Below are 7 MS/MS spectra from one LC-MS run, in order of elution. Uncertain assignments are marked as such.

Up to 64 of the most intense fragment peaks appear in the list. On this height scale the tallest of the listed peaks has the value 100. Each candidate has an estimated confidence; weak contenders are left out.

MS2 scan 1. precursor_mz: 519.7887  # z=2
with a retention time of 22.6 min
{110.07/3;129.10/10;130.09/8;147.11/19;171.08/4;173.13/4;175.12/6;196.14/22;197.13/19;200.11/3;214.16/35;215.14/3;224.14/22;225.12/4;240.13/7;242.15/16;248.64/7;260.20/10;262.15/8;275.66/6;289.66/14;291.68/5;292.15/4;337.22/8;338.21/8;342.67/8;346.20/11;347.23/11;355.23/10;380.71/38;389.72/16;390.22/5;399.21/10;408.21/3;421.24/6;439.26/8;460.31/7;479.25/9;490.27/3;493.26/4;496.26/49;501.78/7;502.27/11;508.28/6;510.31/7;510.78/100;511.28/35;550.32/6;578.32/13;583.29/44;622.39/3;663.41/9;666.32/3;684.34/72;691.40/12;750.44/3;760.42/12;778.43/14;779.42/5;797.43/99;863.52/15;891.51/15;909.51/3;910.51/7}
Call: QLLTSPHSR (0.99)
Error: +1.0 ppm
Neutral mass: 1037.563 Da
Peak labels:
ion	m/z
imm(H)	110.07
y1	175.12
internal LT-H2O	197.13
a2	214.16
internal LT	215.14
b2-H2O	224.14
b2-NH3	225.12
b2	242.15
y4^2	248.64
y2	262.15
y5^2	292.15
b3-H2O	337.22
b3-NH3	338.21
y6^2	342.67
b3	355.23
b4-NH3	439.26
y4	496.26
precursor-H2O^2	510.78
precursor-NH3^2	511.28
y5	583.29
y6	684.34
y7-H2O	779.42
y7	797.43
y8	910.51

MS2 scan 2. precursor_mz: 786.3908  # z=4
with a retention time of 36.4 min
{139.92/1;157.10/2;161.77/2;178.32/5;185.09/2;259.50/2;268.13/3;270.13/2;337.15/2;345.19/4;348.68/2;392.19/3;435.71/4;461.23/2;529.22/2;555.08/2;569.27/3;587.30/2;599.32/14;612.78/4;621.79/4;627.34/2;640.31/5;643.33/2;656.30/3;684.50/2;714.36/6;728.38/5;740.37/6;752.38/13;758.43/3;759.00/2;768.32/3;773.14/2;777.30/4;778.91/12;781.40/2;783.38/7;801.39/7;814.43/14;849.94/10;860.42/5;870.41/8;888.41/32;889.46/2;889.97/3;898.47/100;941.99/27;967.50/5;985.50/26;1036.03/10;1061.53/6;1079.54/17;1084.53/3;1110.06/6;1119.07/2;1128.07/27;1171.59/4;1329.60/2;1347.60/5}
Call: RQPSSSASSPSTSSPAATTTNARPNEGGLLGR (0.90)
Error: -1.8 ppm
Neutral mass: 3141.534 Da
Peak labels:
ion	m/z
internal PS-CO	157.10
internal PS	185.09
b7-H2O^2	348.68
b8-H2O^2	392.19
b9-H2O^2	435.71
y18^3	599.32
b13-H2O^2	621.79
y12^2	627.34
b7	714.36
y14^2	728.38
y23^3	752.38
y15^2	778.91
y24^3	781.40
b8-H2O	783.38
b8	801.39
y16^2	814.43
y17^2	849.94
a9	860.42
b9-H2O	870.41
b9	888.41
y18-H2O^2	889.46
y18-NH3^2	889.97
y18^2	898.47
y19^2	941.99
y20^2	985.50
y21^2	1036.03
y22^2	1079.54
y23-H2O^2	1119.07
y23^2	1128.07
y24^2	1171.59
b14-H2O	1329.60
b14	1347.60

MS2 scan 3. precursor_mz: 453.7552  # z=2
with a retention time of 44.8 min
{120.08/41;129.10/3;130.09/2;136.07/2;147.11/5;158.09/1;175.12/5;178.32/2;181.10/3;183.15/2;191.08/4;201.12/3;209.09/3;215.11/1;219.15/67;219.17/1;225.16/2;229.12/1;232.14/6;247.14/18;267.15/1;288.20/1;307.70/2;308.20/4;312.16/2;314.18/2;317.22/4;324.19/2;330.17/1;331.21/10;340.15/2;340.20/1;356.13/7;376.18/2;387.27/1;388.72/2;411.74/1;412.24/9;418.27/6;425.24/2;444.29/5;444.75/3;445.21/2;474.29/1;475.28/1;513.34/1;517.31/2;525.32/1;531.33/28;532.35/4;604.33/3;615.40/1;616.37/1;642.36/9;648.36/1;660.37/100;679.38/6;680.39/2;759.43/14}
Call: FVESIVGR (0.99)
Error: -1.3 ppm
Neutral mass: 905.496 Da
Peak labels:
ion	m/z
imm(F)	120.08
y1-NH3	158.09
y1	175.12
internal SI	201.12
y2-NH3	215.11
a2	219.15
internal VE	229.12
y2	232.14
b2	247.14
internal ESI-H2O	312.16
y3-NH3	314.18
internal ESI	330.17
y3	331.21
b3	376.18
y4	444.29
precursor-H2O^2	444.75
b4-H2O	445.21
y5	531.33
y6-H2O	642.36
y6	660.37
y7	759.43

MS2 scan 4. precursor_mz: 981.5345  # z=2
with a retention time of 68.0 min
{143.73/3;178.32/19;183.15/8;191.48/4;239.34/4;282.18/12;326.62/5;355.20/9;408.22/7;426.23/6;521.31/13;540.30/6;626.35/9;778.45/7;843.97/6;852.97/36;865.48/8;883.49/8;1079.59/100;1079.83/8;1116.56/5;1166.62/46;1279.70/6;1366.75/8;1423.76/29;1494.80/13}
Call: GSIPIAGSLSPPGGLAAQSGPK (0.90)
Error: -1.9 ppm
Neutral mass: 1961.054 Da
Peak labels:
ion	m/z
internal PIA	282.18
b4	355.20
internal PIAGS	426.23
b6-H2O	521.31
y12^2	540.30
b9-H2O	778.45
y19-H2O^2	843.97
y19^2	852.97
b10-H2O	865.48
b10	883.49
y12	1079.59
y13	1166.62
y14	1279.70
y16	1423.76
y17	1494.80

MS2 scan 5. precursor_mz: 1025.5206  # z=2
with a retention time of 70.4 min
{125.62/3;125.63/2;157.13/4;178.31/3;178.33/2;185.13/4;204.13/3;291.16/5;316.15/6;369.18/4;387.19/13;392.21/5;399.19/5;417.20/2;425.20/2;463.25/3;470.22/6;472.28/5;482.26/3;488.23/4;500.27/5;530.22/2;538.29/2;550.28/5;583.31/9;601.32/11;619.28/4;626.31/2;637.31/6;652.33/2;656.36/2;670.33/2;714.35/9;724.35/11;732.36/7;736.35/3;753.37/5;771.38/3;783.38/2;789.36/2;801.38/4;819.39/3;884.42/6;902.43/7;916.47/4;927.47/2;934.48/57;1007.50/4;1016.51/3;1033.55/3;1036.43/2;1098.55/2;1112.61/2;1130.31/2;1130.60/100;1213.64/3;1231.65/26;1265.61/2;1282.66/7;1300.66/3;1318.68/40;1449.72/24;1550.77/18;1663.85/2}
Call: ALSDLTMSTPVPLSSSATSGK (0.99)
Error: -1.6 ppm
Neutral mass: 2049.027 Da
Peak labels:
ion	m/z
a2	157.13
b2	185.13
y2	204.13
y3	291.16
internal LSD	316.15
b4-H2O	369.18
b4	387.19
y4	392.21
internal SDLT	417.20
y5	463.25
a5	472.28
b5-H2O	482.26
b5	500.27
y6	550.28
b6-H2O	583.31
b6	601.32
y7	637.31
b7-H2O	714.35
y8	724.35
b7	732.36
b8-H2O	801.38
b8	819.39
b9-H2O	902.43
y10-H2O	916.47
y10	934.48
precursor-H2O^2	1016.51
y11	1033.55
b11-H2O	1098.55
y12	1130.60
y13-H2O	1213.64
y13	1231.65
y14-H2O	1300.66
y14	1318.68
y15	1449.72
y16	1550.77
y17	1663.85

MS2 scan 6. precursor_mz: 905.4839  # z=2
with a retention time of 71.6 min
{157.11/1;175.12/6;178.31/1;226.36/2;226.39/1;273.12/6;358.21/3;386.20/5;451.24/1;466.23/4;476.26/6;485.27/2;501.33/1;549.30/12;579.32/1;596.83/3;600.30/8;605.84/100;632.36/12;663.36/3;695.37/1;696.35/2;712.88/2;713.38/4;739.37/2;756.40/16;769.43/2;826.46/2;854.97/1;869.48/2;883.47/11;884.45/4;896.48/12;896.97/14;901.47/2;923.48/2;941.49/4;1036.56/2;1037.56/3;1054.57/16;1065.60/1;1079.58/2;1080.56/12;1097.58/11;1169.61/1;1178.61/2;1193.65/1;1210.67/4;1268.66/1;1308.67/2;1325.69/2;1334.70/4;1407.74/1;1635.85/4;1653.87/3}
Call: unidentified
Neutral mass: 1808.953 Da

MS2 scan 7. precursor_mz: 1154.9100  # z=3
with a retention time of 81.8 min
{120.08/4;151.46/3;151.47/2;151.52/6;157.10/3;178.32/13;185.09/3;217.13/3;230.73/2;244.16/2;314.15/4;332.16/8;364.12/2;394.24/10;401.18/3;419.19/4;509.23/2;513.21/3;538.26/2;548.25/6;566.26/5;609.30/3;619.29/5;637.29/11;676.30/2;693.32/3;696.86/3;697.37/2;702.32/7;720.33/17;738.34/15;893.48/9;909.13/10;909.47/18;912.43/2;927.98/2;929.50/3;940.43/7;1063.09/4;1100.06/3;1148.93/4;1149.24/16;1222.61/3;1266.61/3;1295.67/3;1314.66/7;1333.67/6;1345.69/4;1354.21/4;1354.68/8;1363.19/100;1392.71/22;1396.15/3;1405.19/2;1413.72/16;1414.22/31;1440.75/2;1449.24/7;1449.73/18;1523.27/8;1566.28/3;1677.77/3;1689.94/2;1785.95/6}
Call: SPFSFATPPSASSPASSAPPAKPPSFLNFASSTPK (0.90)
Error: -1.8 ppm
Neutral mass: 3461.708 Da
Peak labels:
ion	m/z
imm(F)	120.08
a2	157.10
b2	185.09
y2	244.16
b3-H2O	314.15
b3	332.16
internal PPAK	394.24
b4-H2O	401.18
b4	419.19
a5	538.26
b5-H2O	548.25
b5	566.26
a6	609.30
b6-H2O	619.29
b6	637.29
y13^2	696.86
b7-H2O	720.33
b7	738.34
y17^2	893.48
y22^2	1100.06
precursor-NH3^3	1149.24
y25^2	1222.61
y12	1295.67
y27^2	1314.66
y28-H2O^2	1354.21
b28-H2O^2	1354.68
y28^2	1363.19
y13	1392.71
y29-NH3^2	1405.19
y29^2	1413.72
y29^2 M+1	1414.22
y30^2	1449.24
y30^2 M+1	1449.73
y32^2	1566.28
b18	1677.77
y17	1785.95

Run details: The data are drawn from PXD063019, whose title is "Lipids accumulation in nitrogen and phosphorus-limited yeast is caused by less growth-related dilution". The study's record names Yarrowia lipolytica and Rhodotorula toruloides. The sample: strain: IFO0880; material: cells; method: label-free data-dependent acquisition, Orbitrap Fusion Lumos. Digested with trypsin. Frag. method: HCD.